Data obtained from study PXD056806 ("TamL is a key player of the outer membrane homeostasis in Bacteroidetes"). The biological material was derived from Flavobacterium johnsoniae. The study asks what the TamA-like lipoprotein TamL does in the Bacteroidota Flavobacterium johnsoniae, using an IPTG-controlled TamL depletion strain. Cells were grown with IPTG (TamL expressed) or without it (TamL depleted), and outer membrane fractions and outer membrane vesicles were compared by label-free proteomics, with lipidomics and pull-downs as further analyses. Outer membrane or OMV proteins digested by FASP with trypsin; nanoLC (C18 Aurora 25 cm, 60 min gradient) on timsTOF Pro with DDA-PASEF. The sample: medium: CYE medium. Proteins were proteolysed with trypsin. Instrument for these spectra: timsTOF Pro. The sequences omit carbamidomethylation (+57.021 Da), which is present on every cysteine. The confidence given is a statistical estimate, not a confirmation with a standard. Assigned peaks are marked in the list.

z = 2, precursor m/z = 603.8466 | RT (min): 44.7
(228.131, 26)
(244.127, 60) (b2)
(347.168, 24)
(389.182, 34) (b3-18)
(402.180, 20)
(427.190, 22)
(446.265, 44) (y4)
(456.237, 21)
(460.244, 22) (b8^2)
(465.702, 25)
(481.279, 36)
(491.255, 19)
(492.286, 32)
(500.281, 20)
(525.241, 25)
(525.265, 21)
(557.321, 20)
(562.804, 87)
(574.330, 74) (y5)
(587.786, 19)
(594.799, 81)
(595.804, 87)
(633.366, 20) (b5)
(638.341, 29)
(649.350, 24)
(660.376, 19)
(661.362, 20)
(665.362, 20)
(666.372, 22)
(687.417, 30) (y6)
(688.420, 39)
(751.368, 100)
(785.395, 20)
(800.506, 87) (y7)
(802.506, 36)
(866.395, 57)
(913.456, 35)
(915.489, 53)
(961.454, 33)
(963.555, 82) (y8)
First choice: DKYLLQGTLR (99%)
Elemental formula: C54H91N15O16 | Theoretical neutral mass: 1205.6768 Da | Intensity explained: 29% | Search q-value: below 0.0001 | Taxon: Flavobacterium johnsoniae | Order not fixed by the main ion series: D1-K2, G7-T8, L9-R10